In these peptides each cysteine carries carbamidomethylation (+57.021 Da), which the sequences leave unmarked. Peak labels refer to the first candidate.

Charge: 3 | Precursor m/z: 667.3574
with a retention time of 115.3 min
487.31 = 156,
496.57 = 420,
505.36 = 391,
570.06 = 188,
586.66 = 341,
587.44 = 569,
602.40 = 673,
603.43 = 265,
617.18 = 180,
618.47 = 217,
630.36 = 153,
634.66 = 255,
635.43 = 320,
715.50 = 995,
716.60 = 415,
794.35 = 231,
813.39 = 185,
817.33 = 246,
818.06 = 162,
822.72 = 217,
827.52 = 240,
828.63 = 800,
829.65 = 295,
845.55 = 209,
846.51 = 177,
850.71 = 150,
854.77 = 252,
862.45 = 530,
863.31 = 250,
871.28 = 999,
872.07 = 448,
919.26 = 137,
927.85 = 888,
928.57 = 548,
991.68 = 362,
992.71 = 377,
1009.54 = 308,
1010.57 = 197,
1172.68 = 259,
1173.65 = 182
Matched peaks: y4+ 487.31, y5+ +D 602.40, y6+ +L 715.50, y7+ +I 828.63, y8+ +Y 991.68, y8++ 496.57, y9++ +F 570.06, b6+ 635.43, b8+ +LN 862.45, b9+ +F 1009.54, b9++ 505.36, b10+ +Y 1172.68, b10++ 586.66, b15++ 871.28, b16++ +L 927.85, y5+ 13C 603.43, y6+ 13C 716.60, y7+ 13C 829.65, b8+ 13C 863.31, b9+ 13C 1010.57, b10+ 13C 1173.65
Peptide: QSAANYLNFYILDQVLK - probable
PTMs: none
Theoretical neutral mass: 1999.0415 Da
Share of listed intensity explained: 65%
Bond coverage: 9 of 16
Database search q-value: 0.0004
Neutral mass: 1999.050 Da
Residues the ladder does not order: Q1-Y6, L7-N8, Q14-V15

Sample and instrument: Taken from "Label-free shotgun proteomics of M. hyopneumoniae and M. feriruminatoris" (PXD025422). The study's record names Mesomycoplasma hyopneumoniae 232 and Mycoplasma feriruminatoris. The sample: strain: 232; material: cells; medium: Hayflick medium without glucose with 0.5% sodium pyruvate; time: 48 h growth. The peptides come from proteins digested with trypsin. MS2 spectra: CID, acquired on LTQ Orbitrap Velos. Fragment m/z values are accurate only to about 0.5.